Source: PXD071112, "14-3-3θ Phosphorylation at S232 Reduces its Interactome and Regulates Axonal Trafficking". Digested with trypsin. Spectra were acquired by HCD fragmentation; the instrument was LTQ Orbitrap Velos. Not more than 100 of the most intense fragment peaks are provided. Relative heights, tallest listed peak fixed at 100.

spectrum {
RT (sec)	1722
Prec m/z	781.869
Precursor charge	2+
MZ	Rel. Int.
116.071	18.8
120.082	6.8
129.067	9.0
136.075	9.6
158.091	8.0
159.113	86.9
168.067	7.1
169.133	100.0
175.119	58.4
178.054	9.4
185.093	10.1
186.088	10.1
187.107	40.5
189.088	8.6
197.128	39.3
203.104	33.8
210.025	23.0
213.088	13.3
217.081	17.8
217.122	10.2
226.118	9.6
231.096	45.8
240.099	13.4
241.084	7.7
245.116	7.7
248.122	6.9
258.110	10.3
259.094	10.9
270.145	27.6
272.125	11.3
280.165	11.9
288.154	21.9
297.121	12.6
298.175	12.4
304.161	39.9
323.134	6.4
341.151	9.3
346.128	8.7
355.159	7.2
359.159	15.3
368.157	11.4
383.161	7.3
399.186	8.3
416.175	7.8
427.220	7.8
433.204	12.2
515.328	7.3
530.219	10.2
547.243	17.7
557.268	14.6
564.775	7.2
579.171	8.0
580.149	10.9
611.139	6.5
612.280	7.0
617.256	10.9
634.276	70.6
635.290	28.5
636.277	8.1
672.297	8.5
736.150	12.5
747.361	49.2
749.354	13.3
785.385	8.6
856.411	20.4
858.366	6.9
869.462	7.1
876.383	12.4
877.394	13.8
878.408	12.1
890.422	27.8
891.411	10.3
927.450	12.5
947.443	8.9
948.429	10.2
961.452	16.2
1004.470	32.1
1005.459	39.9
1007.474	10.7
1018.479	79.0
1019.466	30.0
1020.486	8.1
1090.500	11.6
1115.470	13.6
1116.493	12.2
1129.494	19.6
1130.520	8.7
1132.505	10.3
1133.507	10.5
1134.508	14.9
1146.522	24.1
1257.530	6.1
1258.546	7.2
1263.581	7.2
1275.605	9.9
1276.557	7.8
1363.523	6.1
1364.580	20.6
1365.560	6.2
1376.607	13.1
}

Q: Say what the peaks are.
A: 175.119 y1 | 304.161 y2 | 433.204 y3 | 547.243 y4 | 634.276 y5 | 747.361 y6 | 890.422 y7 | 961.452 y8 | 1018.479 y9 | 1146.522 y10 | 1275.605 y11 | 1376.607 y12 | 187.107 b2 | 288.154 b3 | 1130.520 b11 | 158.091 y1-NH3 | 416.175 y3-NH3 | 530.219 y4-NH3 | 617.256 y5-NH3 | 1129.494 y10-NH3 | 564.775 y10-H2O++ | 1258.546 y11-NH3 | 270.145 b3-H2O | 399.186 b4-H2O | 159.113 a2 | 272.125 internal GAE[+14.0157]

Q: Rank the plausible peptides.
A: SVTEQGAE[+14.0157]LSNEER, probability 0.90

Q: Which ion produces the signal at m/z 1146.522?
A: m/z 1146.522 is identified as y10, representing the last 10 residues (QGAELSNEER), charge 1+.

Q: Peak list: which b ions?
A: b2, b3 and b11.

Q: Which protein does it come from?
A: 14-3-3 protein zeta/delta (Ywhaz, P63101), residues 28 to 41; the same sequence is also encoded elsewhere (other genes: 1).

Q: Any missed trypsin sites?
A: No.